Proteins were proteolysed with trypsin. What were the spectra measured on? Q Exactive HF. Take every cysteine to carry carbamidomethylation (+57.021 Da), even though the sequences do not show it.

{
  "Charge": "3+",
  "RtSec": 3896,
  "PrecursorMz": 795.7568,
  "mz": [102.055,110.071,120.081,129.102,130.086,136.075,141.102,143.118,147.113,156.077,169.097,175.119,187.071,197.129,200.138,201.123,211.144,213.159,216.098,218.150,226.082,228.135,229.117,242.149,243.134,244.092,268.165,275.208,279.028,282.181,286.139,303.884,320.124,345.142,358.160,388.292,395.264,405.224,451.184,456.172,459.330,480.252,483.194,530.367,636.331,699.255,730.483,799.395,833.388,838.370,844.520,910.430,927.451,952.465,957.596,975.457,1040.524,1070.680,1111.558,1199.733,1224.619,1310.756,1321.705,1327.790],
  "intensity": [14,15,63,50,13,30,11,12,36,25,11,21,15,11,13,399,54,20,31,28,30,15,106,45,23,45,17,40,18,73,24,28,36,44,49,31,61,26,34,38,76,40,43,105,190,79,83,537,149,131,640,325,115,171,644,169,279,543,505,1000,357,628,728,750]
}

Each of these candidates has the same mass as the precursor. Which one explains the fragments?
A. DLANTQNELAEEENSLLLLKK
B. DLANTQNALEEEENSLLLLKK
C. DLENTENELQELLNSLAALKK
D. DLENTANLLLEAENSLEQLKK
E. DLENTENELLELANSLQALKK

Answer: C
Matched b and y ions per candidate: 4 for A, 4 for B, 13 for C, 5 for D and 7 for E.

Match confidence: 99%
What each peak is: y11 (1199.733) | y12 (1327.790) | y9 (957.596) | y8 (844.520) | y12-NH3 (1310.756) | y10 (1070.680) | b20-NH3++ (1111.558) | a2 (201.123) | b2 (229.117) | y5 (530.367) | y7 (730.483) | y4 (459.330) | y1-H2O (129.102) | b3 (358.160) | int. LQ (242.149) | int. EN (244.092) | int. ENT (345.142) | y2 (275.208) | y1 (147.113) | int. NT (216.098) | y3 (388.292) | int. EN-H2O (226.082) | int. LE (243.134) | int. LN (228.135) | Imm-E (102.055) | y1-NH3 (130.086) | int. LN-CO (200.138)